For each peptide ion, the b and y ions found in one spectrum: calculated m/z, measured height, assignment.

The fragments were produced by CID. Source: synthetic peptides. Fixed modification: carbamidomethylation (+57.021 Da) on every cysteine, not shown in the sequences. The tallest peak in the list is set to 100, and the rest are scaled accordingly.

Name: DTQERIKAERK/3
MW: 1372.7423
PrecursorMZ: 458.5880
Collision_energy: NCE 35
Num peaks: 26
147.113 5 y1
152.111 1 y2(2+)
217.082 7 b2
252.150 6 y4(2+)
303.214 6 y2
316.198 9 y5(2+)
345.140 3 b3
372.740 5 y6(2+)
432.257 27 y3
436.235 11 b7(2+)
450.791 41 y7(2+)
471.754 9 b8(2+)
474.183 6 b4
503.294 51 y4
515.312 67 y8(2+)
536.275 8 b9(2+)
579.341 100 y9(2+)
629.865 16 y10(2+)
630.284 17 b5
631.389 12 y5
743.368 13 b6
744.473 4 y6
871.463 2 b7
900.574 1 y7
942.500 1 b8
1071.543 1 b9

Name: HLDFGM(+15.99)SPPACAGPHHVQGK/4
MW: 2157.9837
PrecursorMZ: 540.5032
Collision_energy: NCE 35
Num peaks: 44
216.134 1 y4(2+)
251.150 4 b2
257.126 1 b4(2+)
284.664 1 y5(2+)
285.637 1 b5(2+)
287.156 1 y8(3+)
310.835 1 y9(3+)
332.193 1 y3
353.193 1 y6(2+)
359.155 25 b6(2+)
364.179 1 y10(3+)
366.177 3 b3
387.858 1 y11(3+)
401.720 1 y7(2+)
402.671 27 b7(2+)
420.208 4 y12(3+)
451.197 5 b8(2+)
452.559 72 y13(3+)
465.749 2 y9(2+)
481.570 30 y14(3+)
513.246 9 b4
530.582 6 y15(3+)
535.242 1 b10(2+)
545.764 3 y10(2+)
549.589 1 y16(3+)
568.320 2 y5
570.267 19 b5
581.283 7 y11(2+)
598.612 1 y17(3+)
629.809 100 y12(2+)
636.954 2 y18(3+)
671.633 4 b19(3+)
674.649 1 y19(3+)
678.336 84 y13(2+)
705.379 1 y6
717.302 16 b6
721.852 42 y14(2+)
795.369 1 y15(2+)
796.343 1 b15(2+)
804.334 20 b7
823.880 1 y16(2+)
859.453 1 y8
864.872 1 b16(2+)
901.387 1 b8

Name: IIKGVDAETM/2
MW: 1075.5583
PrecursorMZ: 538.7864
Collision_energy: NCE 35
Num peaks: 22
227.175 23 b2
251.106 47 y2
256.184 2 b5(2+)
349.216 1 b7(2+)
355.270 7 b3
380.149 8 y3
412.292 1 b4
413.737 5 b8(2+)
425.702 2 y8(2+)
451.186 10 y4
464.261 62 b9(2+)
482.244 5 y9(2+)
511.360 58 b5
566.213 17 y5
626.387 21 b6
665.281 1 y6
697.424 27 b7
722.303 18 y7
826.467 84 b8
850.398 100 y8
927.515 60 b9
963.482 5 y9

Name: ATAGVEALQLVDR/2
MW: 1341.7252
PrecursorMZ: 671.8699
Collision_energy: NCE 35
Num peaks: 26
244.129 1 b3
290.146 36 y2
301.151 6 b4
372.224 9 y6(2+)
389.214 32 y3
400.219 25 b5
472.264 1 y8(2+)
502.298 39 y4
521.798 2 y9(2+)
529.262 11 b6
550.309 4 y10(2+)
585.828 35 y11(2+)
600.299 17 b7
630.357 59 y5
636.351 3 y12(2+)
713.383 25 b8
743.441 43 y6
814.478 42 y7
841.441 22 b9
943.521 100 y8
954.525 23 b10
1042.589 9 y9
1053.594 40 b11
1099.611 15 y10
1168.621 11 b12
1170.648 6 y11

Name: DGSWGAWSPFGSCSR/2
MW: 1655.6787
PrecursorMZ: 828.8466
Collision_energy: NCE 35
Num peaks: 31
260.088 1 b3
262.151 1 y2
422.182 7 y3
446.167 3 b4
449.198 1 y8(2+)
503.188 2 b5
509.214 3 y4
542.237 2 y9(2+)
566.235 10 y5
574.226 5 b6
577.756 3 y10(2+)
606.267 5 y11(2+)
699.306 15 y12(2+)
713.304 7 y6
760.305 24 b7
771.333 10 y14(2+)
810.356 100 y7
847.337 12 b8
897.388 69 y8
944.390 3 b9
1083.468 48 y9
1091.458 7 b10
1148.480 4 b11
1154.505 9 y10
1211.526 16 y11
1235.512 4 b12
1395.542 1 b13
1397.606 2 y12
1482.574 3 b14
1484.638 1 y13
1541.659 1 y14

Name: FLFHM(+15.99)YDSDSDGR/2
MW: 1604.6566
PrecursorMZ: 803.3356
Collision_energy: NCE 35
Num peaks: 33
232.140 21 y2
261.160 5 b2
318.633 1 y6(2+)
347.167 2 y3
376.146 1 y7(2+)
408.228 4 b3
428.197 1 b6(2+)
434.199 38 y4
485.710 1 b7(2+)
529.226 1 b8(2+)
531.196 3 y9(2+)
545.287 25 b4
549.226 7 y5
599.725 78 y10(2+)
630.255 1 b10(2+)
636.258 80 y6
673.259 100 y11(2+)
692.323 29 b5
716.280 2 b12(2+)
729.801 11 y12(2+)
751.285 32 y7
855.386 11 b6
914.349 79 y8
970.413 49 b7
1057.445 4 b8
1061.384 70 y9
1172.472 32 b9
1198.443 24 y10
1259.504 3 b10
1345.511 9 y11
1374.531 47 b11
1431.552 3 b12
1458.595 1 y12

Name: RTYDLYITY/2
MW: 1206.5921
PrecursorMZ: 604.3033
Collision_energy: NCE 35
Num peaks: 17
182.081 10 y1
258.156 1 b2
283.129 57 y2
396.213 10 y3
406.701 1 b6(2+)
421.219 1 b3
463.243 13 b7(2+)
513.766 88 b8(2+)
536.246 2 b4
559.276 9 y4
649.330 10 b5
672.360 1 y5
787.387 1 y6
812.394 20 b6
925.478 100 b7
1026.526 36 b8
1051.498 1 y8

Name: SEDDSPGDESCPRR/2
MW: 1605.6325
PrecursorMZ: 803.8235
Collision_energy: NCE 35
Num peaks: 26
331.220 1 y2
332.109 1 b3
428.273 1 y3
447.136 1 b4
460.206 1 y7(2+)
488.717 5 y8(2+)
534.168 3 b5
537.243 9 y9(2+)
580.759 100 y10(2+)
588.303 1 y4
631.221 1 b6
638.273 29 y11(2+)
675.336 5 y5
688.242 1 b7
695.786 12 y12(2+)
760.308 1 y13(2+)
919.405 1 y7
932.312 2 b9
976.427 1 y8
1019.344 1 b10
1073.479 1 y9
1179.374 1 b11
1275.538 1 y11
1276.427 1 b12
1390.565 1 y12
1432.528 2 b13

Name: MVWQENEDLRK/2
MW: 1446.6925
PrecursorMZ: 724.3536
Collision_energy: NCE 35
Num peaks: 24
231.116 2 b2
303.214 4 y2
330.687 1 y5(2+)
416.298 21 y3
417.195 8 b3
452.230 1 y7(2+)
516.259 3 y8(2+)
531.325 9 y4
545.254 5 b4
609.299 100 y9(2+)
651.301 3 b10(2+)
658.833 9 y10(2+)
660.367 9 y5
674.297 6 b5
774.410 23 y6
788.340 1 b6
903.453 36 y7
917.382 3 b7
1031.512 22 y8
1032.409 16 b8
1145.493 1 b9
1217.591 17 y9
1301.594 5 b10
1316.659 1 y10

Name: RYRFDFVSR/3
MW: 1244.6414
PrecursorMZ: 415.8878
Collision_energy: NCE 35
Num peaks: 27
131.579 1 y2(2+)
175.119 4 y1
181.113 1 y3(2+)
238.640 6 b3(2+)
254.648 1 y4(2+)
262.151 8 y2
312.161 2 y5(2+)
312.174 2 b4(2+)
320.172 1 b2
361.219 28 y3
369.688 100 b5(2+)
385.695 1 y6(2+)
443.222 5 b6(2+)
463.746 1 y7(2+)
476.273 1 b3
492.756 5 b7(2+)
508.288 46 y4
536.272 6 b8(2+)
545.277 17 y8(2+)
623.315 3 y5
623.341 3 b4
738.368 1 b5
770.383 1 y6
885.437 1 b6
926.484 1 y7
984.505 1 b7
1089.548 1 y8

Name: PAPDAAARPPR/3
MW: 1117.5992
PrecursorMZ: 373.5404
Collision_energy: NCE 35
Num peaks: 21
169.097 8 b2
175.119 1 y1
185.116 1 y3(2+)
263.166 1 y4(2+)
266.150 1 b3
272.172 1 y2
298.685 1 y5(2+)
369.224 1 y3
369.722 1 y7(2+)
381.177 1 b4
424.225 1 b9(2+)
427.236 1 y8(2+)
452.214 1 b5
472.751 1 b10(2+)
475.762 100 y9(2+)
511.281 5 y10(2+)
523.251 1 b6
525.326 1 y4
594.288 1 b7
596.363 1 y5
667.400 1 y6